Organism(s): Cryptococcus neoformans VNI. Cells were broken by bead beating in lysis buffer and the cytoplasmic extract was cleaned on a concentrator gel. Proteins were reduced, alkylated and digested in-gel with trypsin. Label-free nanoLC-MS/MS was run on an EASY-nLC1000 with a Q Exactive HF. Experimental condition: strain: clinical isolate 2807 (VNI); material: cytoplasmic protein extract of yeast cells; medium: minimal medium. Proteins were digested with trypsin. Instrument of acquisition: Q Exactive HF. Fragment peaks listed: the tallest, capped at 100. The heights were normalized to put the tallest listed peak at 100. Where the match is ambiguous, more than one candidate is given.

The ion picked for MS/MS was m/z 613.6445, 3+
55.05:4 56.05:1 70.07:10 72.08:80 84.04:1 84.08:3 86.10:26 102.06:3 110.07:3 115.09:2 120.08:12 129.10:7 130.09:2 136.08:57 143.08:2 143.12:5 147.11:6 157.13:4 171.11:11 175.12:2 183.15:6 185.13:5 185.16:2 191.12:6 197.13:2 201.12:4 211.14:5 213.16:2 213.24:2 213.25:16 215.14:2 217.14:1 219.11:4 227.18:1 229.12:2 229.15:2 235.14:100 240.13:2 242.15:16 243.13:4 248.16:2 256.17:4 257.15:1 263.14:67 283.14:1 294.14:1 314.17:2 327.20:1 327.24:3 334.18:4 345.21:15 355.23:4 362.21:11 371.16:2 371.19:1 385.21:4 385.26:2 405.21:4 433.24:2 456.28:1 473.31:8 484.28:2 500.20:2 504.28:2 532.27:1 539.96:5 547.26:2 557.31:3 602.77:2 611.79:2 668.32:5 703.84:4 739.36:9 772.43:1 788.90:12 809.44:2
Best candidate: VYVAALEFDENDKPTK
Assignment confidence: 99%
Mods: none
Chemical formula: C83H127N19O28
Monoisotopic mass: 1837.9098 Da
Precursor error: +1.0 ppm
Matched intensity: 85%
Bond coverage: 10 of 15
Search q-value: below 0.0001
Protein: CENP-V/GFA domain-containing protein (CNAG_04206, J9VRS0)
Position in protein: 64-79
Precursor neutral mass: 1837.912 Da
Peak labels:
y1+ 147.11
y2+ 248.16
y3+ 345.21
y4+ 473.31
y9++ 547.26
y10++ 611.79
y11++ 668.32
y12++ 703.84
y13++ 739.36
y14++ 788.90
b2+ 263.14
b3+ 362.21
b4+ 433.24
b5+ 504.28
y1-H2O+ 129.10
y1-NH3+ 130.09
y3-H2O+ 327.20
y4-NH3+ 456.28
y10-H2O++ 602.77
a2+ 235.14
int AA-CO 115.09
int AA 143.08
int VA-CO 143.12
int AL-CO 157.13
int VA 171.11
int AL 185.13
int LE-CO 215.14
int VAA 242.15
int LE 243.13
int AAL 256.17
int ALE 314.17
int YVA 334.18
int VAAL 355.23
int AALE 385.21
int YVAA 405.21
imm(P) 70.07
imm(V) 72.08
imm(E-H2O) 84.04
imm(K-NH3) 84.08
imm(L/I) 86.10
imm(E) 102.06
imm(F) 120.08
imm(Y) 136.08